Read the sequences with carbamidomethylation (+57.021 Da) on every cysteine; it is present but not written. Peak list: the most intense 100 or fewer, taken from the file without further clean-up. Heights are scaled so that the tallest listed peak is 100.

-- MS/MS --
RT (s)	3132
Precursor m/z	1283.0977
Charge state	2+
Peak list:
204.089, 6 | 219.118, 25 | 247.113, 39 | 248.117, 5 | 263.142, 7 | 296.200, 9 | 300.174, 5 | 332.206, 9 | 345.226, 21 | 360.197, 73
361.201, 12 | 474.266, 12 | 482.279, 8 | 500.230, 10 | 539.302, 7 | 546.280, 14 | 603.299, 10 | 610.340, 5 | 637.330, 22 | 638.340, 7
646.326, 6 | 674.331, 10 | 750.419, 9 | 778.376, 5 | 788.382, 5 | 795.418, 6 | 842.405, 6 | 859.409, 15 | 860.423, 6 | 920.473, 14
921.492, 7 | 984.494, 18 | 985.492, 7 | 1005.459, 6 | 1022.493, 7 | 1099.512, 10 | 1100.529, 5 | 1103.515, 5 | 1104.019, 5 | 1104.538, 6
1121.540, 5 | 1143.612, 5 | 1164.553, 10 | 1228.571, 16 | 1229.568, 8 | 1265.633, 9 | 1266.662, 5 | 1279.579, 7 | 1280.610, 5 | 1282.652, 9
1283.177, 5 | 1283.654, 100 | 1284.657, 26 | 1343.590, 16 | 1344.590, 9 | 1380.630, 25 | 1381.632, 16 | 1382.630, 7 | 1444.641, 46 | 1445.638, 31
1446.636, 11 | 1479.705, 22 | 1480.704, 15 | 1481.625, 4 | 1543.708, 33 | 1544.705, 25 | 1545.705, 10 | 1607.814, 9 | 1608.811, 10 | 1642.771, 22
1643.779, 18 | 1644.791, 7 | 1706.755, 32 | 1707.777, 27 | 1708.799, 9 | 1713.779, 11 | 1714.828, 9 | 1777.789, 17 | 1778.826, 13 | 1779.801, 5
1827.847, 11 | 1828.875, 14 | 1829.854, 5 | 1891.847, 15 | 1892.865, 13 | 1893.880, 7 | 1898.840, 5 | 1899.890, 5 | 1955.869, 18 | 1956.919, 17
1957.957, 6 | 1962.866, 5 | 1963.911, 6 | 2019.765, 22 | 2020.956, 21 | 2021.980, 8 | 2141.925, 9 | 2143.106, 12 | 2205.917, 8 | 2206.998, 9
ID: M[+15.9949]VIWGANAYVTDEDSM[+15.9949]IYEGIR
ID confidence: confident
Competing matches: none found
Modified residues: oxidation on M1 and oxidation on M16
Mass error: +9.6 ppm
Backbone bonds with an ion: 17 of 21
Protein's organism: Homo sapiens
Observed mass: 2564.181 Da
Peaks accounted for:
a2 219.118
b2 247.113
b2 isotope 248.117
internal YV 263.142
b3-CH4SO 296.200
internal IW 300.174
a3 332.206
y3 345.226
b3 360.197
b3 isotope 361.201
y4 474.266
b4-CH4SO 482.279
b5-CH4SO 539.302
b4 546.280
b5 603.299
b6-CH4SO 610.340
y5 637.330
b6 674.331
y6 750.419
b7 788.382
b8-CH4SO 795.418
b8-NH3 842.405
b8 859.409
y8 984.494
y8 isotope 985.492
b9-NH3 1005.459
b9 1022.493
y9 1099.512
b10-H2O 1103.515
b10-NH3 1104.538
b10 1121.540
y10-CH4SO 1164.553
y10 1228.571
y10 isotope 1229.568
y11-CH4SO 1279.579
y11 1343.590
y11 isotope 1344.590
y12-CH4SO 1380.630
y12-CH4SO isotope 1381.632
y12-CH4SO 2nd isotope 1382.630
y12 1444.641
y12 isotope 1445.638
y12 2nd isotope 1446.636
y13-CH4SO 1479.705
y13-CH4SO isotope 1480.704
y13 1543.708
y13 isotope 1544.705
y13 2nd isotope 1545.705
y14-CH4SO 1642.771
y14-CH4SO isotope 1643.779
y14-CH4SO 2nd isotope 1644.791
y14 1706.755
y15 1777.789
y16-CH4SO 1827.847
y16 1891.847
y16 isotope 1892.865
y16 2nd isotope 1893.880
y17 1962.866

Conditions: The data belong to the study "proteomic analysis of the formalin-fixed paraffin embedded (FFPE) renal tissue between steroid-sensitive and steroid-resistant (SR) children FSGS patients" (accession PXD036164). Sample source (organism): Homo sapiens. Sample conditions: material: kidney biopsy, formalin-fixed paraffin-embedded; clinical group: focal segmental glomerulosclerosis (children). Proteolysis was carried out with trypsin. MS instrument: Q Exactive HF | fragmentation: HCD.